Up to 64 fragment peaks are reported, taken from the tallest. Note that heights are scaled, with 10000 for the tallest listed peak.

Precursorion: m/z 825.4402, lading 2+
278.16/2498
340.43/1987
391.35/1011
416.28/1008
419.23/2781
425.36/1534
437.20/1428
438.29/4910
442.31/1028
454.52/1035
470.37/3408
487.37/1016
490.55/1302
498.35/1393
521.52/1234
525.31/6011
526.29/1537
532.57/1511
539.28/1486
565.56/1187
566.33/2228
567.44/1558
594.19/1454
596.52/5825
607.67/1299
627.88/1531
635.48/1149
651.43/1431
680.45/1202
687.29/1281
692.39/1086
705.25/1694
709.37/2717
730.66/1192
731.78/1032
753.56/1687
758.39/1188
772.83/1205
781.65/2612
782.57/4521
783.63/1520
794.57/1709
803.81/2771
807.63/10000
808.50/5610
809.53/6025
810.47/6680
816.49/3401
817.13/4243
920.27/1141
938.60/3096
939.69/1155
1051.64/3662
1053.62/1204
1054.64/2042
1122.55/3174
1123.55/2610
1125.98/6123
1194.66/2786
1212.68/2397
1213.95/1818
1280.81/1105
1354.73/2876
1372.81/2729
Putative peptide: LQQSAALQTLASC(cam)PR(+6) [99%]
PTMs: carbamidomethylation on C13 and a heavy SILAC label on R15 | Chemical formula: C62[13C]6H118N22O23S | Intensity explained: 41% | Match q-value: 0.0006 | From protein: Geranylgeranyl transferase type-2 subunit alpha (Rabggta, Q9JHK4) | Residues: 520-534 | Species: Mus musculus | Neutral mass: 1648.866 Da
Assigned peaks:
278.16,y2
438.29,y3
525.31,y4
526.29,y4 isotope
596.52,y5
692.39,y6-NH3
705.25,y13++
709.37,y6
810.47,y7
816.49,prec-H2O++
938.60,y8
939.69,y8 isotope
1051.64,y9
1054.64,b10
1122.55,y10
1123.55,y10 isotope
1194.66,b12-H2O
1212.68,b12
1280.81,y12
1354.73,b13-H2O
1372.81,b13

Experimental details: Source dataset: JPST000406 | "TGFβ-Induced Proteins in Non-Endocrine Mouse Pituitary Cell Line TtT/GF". The sample under study is from Mus musculus. Recorded for this sample: strain: TtT/GF; material: cultured cells; silac mix: vehicle (light) and SB431542 TGFβ receptor I inhibitor (heavy); fraction: fraction 14. The protease here was trypsin. These spectra were measured on LTQ Orbitrap. Fragment masses are of low resolution, good to about 0.5 m/z.